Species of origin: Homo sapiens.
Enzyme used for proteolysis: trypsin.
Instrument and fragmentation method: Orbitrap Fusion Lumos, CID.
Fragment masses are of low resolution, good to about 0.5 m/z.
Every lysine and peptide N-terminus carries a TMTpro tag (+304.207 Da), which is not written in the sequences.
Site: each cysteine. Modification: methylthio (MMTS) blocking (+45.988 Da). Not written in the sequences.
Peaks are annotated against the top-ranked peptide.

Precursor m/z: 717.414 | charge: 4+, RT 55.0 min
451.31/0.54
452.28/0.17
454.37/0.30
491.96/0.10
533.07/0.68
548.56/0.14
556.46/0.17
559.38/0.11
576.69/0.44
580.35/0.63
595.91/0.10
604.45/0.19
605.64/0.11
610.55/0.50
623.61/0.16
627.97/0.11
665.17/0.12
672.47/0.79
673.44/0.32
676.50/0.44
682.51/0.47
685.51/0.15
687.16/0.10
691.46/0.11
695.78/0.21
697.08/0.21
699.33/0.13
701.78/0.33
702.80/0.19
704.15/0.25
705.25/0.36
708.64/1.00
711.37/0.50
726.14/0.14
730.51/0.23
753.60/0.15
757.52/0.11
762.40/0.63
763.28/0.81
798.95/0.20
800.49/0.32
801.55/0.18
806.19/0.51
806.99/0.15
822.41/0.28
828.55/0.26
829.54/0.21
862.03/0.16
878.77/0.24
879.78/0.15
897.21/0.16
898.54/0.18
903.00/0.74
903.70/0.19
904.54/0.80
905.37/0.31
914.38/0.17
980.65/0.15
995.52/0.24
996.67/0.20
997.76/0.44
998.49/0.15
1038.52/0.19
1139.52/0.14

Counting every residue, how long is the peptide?
17 residues long.

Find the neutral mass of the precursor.
The expression (m/z − 1.00728) × 4 evaluates to 2865.627 Da.

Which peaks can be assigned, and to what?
{"451.31": "y1 +K", "580.35": "y2 +E", "708.64": "y3 +Q", "822.41": "y4 +N", "1038.52": "y6 +SE", "1139.52": "y7 +T", "980.65": "y14²⁺", "454.37": "b3²⁺ +AKV", "559.38": "b5²⁺ +PL", "623.61": "b6²⁺ +Q", "730.51": "b8²⁺ +TL", "798.95": "b9²⁺ +H", "533.07": "b9³⁺", "610.55": "b11³⁺ +MT", "682.51": "b13³⁺ +SE", "763.28": "b15³⁺ +NQ", "806.19": "b16³⁺ +E", "452.28": "y1+i"}

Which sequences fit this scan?
AKVPLQTLHMTSENQEK - 0.99

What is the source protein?
Putative ATP-dependent RNA helicase DHX57 (DHX57, Q6P158), residues 94 to 110.

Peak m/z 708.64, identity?
The signal at m/z 708.64 is annotated y3: the last 3 residues (QEK), charge 1+.

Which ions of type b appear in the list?
b3, b5, b6, b8, b9, b11, b13, b15 and b16.